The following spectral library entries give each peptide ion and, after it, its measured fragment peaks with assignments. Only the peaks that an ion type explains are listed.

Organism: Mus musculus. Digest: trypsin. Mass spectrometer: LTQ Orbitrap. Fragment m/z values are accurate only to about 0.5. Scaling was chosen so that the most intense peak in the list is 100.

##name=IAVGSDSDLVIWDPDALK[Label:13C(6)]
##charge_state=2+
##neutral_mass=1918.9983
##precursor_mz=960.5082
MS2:
549.47 72 <y5>
664.49 68 <y6>
850.63 100 <y7>
858.36 23 <b9>
868.63 21 <y16^2>
1062.43 31 <y9>
1070.71 28 <b11>
1175.58 22 <y10>
1256.67 56 <b12>
//
Chance of being right: 0.99

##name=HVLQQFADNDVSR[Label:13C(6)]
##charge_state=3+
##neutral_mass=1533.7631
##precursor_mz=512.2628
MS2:
268.23 12 <y2>
356.22 7 <y6^2>
367.42 18 <y3>
377.24 85 <b6^2>
391.89 15 <y7^2>
412.88 100 <b7^2>
465.42 24 <y8^2>
478.23 12 <b4>
482.38 12 <y4>
596.40 19 <y5>
606.32 65 <b5>
607.33 13 <b5 isotope>
634.80 7 <b11^2>
711.32 52 <y6>
712.47 20 <y6 isotope>
753.50 28 <b6>
782.39 56 <y7>
783.41 12 <y7 isotope>
929.59 10 <y8>
//
Chance of being right: 0.99

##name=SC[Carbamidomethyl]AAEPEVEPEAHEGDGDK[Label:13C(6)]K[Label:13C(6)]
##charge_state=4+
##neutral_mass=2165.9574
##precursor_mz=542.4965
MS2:
287.35 2 <y2>
319.21 3 <b3>
390.14 3 <b4>
398.99 16 <y11^3>
475.00 24 <y13^3>
501.16 11 <b5-H2O>
519.17 27 <b5>
520.19 4 <b5 isotope>
550.46 10 <y15^3>
597.97 100 <y11^2>
640.72 14 <y18^3>
653.57 12 <y12-H2O^2>
662.45 46 <y12^2>
712.10 52 <y13^2>
727.27 3 <b7-H2O>
745.30 18 <b7>
746.35 4 <b7 isotope>
776.31 4 <y14^2>
825.00 10 <y15^2>
844.32 5 <b8>
845.46 2 <b8 isotope>
973.38 2 <b9>
//
Chance of being right: 0.99

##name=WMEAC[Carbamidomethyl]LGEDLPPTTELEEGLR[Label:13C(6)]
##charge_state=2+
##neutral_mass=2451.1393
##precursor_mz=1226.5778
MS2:
609.41 1 <y5>
678.28 1 <b5>
722.52 3 <y6>
791.38 2 <b6>
851.55 2 <y7>
952.59 4 <y8>
977.41 2 <b8>
1074.45 6 <b9-H2O>
1075.57 2 <b9-H2O isotope>
1092.41 7 <b9>
1093.41 1 <b9 isotope>
1150.70 5 <y10>
1205.50 24 <b10>
1206.52 9 <b10 isotope>
1247.74 100 <y11>
1248.73 21 <y11 isotope>
1360.86 11 <y12>
1361.84 3 <y12 isotope>
1475.96 6 <y13>
1476.90 2 <y13 isotope>
1604.80 2 <y14>
1605.86 1 <y14 isotope>
1661.92 13 <y15>
1663.01 3 <y15 isotope>
//
Chance of being right: 0.99

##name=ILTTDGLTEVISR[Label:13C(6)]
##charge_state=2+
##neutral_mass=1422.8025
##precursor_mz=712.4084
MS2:
227.12 8 <b2>
381.38 6 <y3>
480.38 16 <y4>
544.28 6 <b5>
590.49 11 <y11-H2O^2>
599.36 15 <y11^2>
609.63 6 <y5>
703.36 100 <p-H2O^2>
797.54 5 <b8-H2O>
880.67 20 <y8>
881.66 10 <y8 isotope>
995.71 12 <y9>
1096.69 8 <y10>
1138.63 4 <b11-H2O>
1156.73 4 <b11>
1197.49 23 <y11>
1243.65 4 <b12>
//
Chance of being right: 0.99

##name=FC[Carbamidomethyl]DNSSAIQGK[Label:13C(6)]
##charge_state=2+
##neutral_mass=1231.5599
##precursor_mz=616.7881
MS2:
308.13 11 <b2>
338.36 9 <y3>
451.06 5 <y4>
522.44 7 <y5>
592.40 7 <y6-NH3>
607.49 100 <p-H2O^2>
696.34 7 <y7>
810.38 10 <y8>
878.27 10 <b8-NH3>
895.25 5 <b8>
925.36 30 <y9>
1006.36 10 <b9-NH3>
//
Chance of being right: 0.99